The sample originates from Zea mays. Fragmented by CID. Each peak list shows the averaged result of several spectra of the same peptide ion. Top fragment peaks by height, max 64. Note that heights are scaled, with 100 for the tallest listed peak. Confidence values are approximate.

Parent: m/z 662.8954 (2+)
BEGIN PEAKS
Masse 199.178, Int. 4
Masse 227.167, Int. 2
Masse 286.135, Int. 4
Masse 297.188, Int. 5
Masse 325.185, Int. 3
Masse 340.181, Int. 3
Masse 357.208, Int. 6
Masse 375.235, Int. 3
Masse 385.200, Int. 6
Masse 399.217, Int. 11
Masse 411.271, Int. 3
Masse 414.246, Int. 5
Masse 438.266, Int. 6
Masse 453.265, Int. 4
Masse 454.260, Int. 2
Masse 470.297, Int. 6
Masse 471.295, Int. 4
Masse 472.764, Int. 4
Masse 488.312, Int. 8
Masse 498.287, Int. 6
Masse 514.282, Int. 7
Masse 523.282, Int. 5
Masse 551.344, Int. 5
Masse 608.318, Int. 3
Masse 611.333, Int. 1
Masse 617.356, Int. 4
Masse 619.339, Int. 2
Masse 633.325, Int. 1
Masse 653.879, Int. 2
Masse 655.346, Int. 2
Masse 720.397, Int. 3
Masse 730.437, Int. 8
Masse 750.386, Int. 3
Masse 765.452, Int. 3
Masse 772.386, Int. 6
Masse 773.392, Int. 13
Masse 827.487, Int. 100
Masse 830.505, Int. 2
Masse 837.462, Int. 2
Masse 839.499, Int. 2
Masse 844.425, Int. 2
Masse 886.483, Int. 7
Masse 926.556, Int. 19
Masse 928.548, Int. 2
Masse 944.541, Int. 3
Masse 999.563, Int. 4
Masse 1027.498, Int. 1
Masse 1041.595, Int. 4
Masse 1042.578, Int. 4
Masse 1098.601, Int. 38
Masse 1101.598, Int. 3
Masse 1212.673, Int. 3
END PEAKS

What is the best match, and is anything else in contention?
LLGDVPLEISIR (almost certain)

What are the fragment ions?
199.18 a2
286.14 int(LGD)
340.18 int(PLE)
357.21 y6-NH3²⁺
375.24 y3
385.20 int(LGDV)
399.22 b4
414.25 y7²⁺
453.27 int(PLEI)
470.30 y4-H2O
471.30 y4-H2O+i
488.31 y4
498.29 b5
617.36 y5
653.88 p-H2O²⁺
730.44 y6
827.49 y7
837.46 b8
926.56 y8
1098.60 y10

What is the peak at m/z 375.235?
Ion: y3. m/z: 375.235. Corresponds to the last 3 residues (SIR), charge 1+.

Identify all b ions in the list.
b4, b5 and b8.

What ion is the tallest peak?
Assignment for m/z 827.487: y7, i.e. the last 7 residues (PLEISIR), charge 1+.